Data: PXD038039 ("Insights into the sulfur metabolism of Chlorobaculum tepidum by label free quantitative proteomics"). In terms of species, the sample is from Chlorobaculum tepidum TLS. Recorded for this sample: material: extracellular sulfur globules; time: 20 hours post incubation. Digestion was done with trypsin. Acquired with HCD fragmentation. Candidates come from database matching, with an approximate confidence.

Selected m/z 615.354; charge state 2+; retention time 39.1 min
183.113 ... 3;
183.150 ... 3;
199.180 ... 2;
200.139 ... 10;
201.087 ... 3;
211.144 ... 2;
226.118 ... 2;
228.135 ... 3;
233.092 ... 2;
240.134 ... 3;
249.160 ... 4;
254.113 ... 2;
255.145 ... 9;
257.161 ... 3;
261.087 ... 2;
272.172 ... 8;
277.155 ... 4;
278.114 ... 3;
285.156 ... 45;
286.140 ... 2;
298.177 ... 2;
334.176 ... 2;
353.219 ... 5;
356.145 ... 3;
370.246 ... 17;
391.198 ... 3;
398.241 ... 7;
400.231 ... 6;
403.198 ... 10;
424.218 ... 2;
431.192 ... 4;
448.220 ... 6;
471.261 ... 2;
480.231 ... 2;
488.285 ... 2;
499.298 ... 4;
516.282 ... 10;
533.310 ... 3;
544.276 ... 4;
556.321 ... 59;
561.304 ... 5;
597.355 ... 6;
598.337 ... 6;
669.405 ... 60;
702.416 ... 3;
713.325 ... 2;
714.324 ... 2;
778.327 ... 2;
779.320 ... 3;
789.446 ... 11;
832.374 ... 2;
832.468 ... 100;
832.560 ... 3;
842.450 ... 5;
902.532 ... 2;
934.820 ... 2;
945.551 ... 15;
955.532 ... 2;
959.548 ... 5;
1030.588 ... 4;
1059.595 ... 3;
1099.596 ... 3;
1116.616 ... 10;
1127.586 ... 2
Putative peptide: LGNIYIGVQPR, probability 0.99
Theoretical neutral mass: 1228.6928 Da
Bond coverage: 9 of 10
Protein's organism: Chlorobaculum tepidum
Observed mass: 1228.693 Da
Peak annotations:
183.113 ... 3 "unknown";
183.150 ... 3 "unknown";
199.180 ... 2 "unknown";
200.139 ... 10 "int. NI-CO";
201.087 ... 3 "unknown";
211.144 ... 2 "unknown";
226.118 ... 2 "int. QP";
228.135 ... 3 "int. NI";
233.092 ... 2 "unknown";
240.134 ... 3 "unknown";
249.160 ... 4 "int. IY-CO";
254.113 ... 2 "unknown";
255.145 ... 9 "y2-NH3";
257.161 ... 3 "a3";
261.087 ... 2 "unknown";
272.172 ... 8 "y2";
277.155 ... 4 "int. IY";
278.114 ... 3 "unknown";
285.156 ... 45 "b3";
286.140 ... 2 "unknown";
298.177 ... 2 "unknown";
334.176 ... 2 "int. YIG";
353.219 ... 5 "unknown";
356.145 ... 3 "unknown";
370.246 ... 17 "a4";
391.198 ... 3 "int. NIY";
398.241 ... 7 "b4";
400.231 ... 6 "y3";
403.198 ... 10 "unknown";
424.218 ... 2 "unknown";
431.192 ... 4 "unknown";
448.220 ... 6 "int. GNIY";
471.261 ... 2 "unknown";
480.231 ... 2 "unknown";
488.285 ... 2 "unknown";
499.298 ... 4 "y4";
516.282 ... 10 "unknown";
533.310 ... 3 "a5";
544.276 ... 4 "b5-NH3";
556.321 ... 59 "y5";
561.304 ... 5 "b5";
597.355 ... 6 "unknown";
598.337 ... 6 "unknown";
669.405 ... 60 "y6";
702.416 ... 3 "unknown";
713.325 ... 2 "unknown";
714.324 ... 2 "unknown";
778.327 ... 2 "unknown";
779.320 ... 3 "unknown";
789.446 ... 11 "unknown";
832.374 ... 2 "unknown";
832.468 ... 100 "y7";
832.560 ... 3 "unknown";
842.450 ... 5 "unknown";
902.532 ... 2 "unknown";
934.820 ... 2 "unknown";
945.551 ... 15 "y8";
955.532 ... 2 "unknown";
959.548 ... 5 "unknown";
1030.588 ... 4 "unknown";
1059.595 ... 3 "y9";
1099.596 ... 3 "y10-NH3";
1116.616 ... 10 "y10";
1127.586 ... 2 "unknown"
Further peaks fit a co-eluting peptide: EAAGLSTEALLR, charge 2, m/z 615.84; its peaks: b2 201.09, y6 702.42, y7 789.45, y8 902.53, y9 959.55, y10 1030.59